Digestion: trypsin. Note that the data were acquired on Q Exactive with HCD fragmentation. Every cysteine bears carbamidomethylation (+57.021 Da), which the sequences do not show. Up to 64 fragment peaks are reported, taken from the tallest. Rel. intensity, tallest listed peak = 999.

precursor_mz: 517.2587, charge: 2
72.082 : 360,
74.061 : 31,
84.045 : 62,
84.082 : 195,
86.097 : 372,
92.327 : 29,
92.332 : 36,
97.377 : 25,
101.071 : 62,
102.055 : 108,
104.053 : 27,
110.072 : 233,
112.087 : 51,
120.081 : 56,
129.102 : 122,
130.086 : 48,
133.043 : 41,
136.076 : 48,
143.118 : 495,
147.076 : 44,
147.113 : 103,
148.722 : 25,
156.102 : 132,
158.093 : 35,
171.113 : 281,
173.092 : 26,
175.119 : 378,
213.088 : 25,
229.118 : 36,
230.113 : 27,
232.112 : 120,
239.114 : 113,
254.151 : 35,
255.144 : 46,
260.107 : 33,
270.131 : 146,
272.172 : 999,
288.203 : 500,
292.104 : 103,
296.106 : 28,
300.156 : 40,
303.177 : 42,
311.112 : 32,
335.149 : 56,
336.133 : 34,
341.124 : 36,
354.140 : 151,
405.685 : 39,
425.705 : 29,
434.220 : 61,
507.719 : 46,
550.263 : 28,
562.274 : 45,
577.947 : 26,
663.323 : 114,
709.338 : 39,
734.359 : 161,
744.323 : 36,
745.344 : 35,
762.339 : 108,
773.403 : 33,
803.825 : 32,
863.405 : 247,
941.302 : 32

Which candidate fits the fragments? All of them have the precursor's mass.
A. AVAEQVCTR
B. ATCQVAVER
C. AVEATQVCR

C; AVEATQVCR.

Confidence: 0.99
Fragment matches: 72.082 [imm V], 74.061 [imm T], 84.045 [imm E-H2O], 101.071 [imm Q], 102.055 [imm E], 112.087 [imm R-NH3], 133.043 [imm C(cam)], 143.118 [a2], 158.093 [y1-NH3], 171.113 [b2], 175.119 [y1], 300.156 [b3], 335.149 [y2], 434.220 [y3], 562.274 [y4], 663.323 [y5], 734.359 [y6], 863.405 [y7]